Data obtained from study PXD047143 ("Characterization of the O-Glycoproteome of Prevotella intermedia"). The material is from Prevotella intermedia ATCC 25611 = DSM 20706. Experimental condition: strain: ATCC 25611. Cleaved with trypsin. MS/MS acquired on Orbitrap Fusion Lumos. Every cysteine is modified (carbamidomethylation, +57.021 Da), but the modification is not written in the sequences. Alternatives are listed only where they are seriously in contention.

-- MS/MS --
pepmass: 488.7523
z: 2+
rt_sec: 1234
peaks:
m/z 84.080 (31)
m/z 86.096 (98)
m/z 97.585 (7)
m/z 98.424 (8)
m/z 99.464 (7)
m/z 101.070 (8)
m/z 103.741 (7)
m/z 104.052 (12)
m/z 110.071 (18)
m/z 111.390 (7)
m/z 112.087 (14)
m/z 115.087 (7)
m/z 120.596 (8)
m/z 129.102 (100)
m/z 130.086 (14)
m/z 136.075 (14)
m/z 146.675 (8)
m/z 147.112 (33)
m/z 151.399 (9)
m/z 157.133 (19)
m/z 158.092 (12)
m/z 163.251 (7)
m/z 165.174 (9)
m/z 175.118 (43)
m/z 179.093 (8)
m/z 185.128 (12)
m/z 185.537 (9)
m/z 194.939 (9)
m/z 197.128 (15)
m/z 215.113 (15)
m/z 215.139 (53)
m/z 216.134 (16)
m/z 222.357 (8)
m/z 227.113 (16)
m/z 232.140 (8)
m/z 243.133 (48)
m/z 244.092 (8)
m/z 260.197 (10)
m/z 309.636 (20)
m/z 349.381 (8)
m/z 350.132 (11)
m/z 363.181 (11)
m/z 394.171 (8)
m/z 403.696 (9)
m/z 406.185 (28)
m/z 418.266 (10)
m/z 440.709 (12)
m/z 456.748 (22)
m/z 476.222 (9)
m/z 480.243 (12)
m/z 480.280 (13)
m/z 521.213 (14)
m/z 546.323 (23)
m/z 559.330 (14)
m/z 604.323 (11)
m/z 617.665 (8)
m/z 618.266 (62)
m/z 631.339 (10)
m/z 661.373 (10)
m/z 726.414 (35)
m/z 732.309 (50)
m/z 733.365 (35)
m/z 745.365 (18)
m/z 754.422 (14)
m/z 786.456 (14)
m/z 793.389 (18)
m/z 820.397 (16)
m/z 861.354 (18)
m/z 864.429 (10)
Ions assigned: 86.096 is imm. L/I, 101.070 is imm. Q, 104.052 is imm. M, 112.087 is imm. R-NH3, 158.092 is y1-NH3, 175.118 is y1, 215.113 is y2-NH3, 227.113 is b2-NH3, 232.140 is y2, 363.181 is y3, 480.243 is p-NH3++, 604.323 is y5, 733.365 is y6, 745.365 is b6
Possible identities: {"SREQLMGR": "98%"}
Modifications: none
Precursor error: -2.0 ppm
Matched intensity: 24%
Backbone bonds with an ion: 5 of 7
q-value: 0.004
Protein match: tRNA-2-methylthio-N(6)-dimethylallyladenosine synthase (miaB, A0A2D3LI31)
Position in protein: 419-426
Organism: Prevotella intermedia
Observed mass: 975.490 Da
Order not shown by the fragments: S1-R2, Q4-L5
Likely also present: IENPDACR (2+), giving 243.133 is b2, 406.185 is y3, 521.213 is y4, 618.266 is y5, 732.309 is y6, 861.354 is y7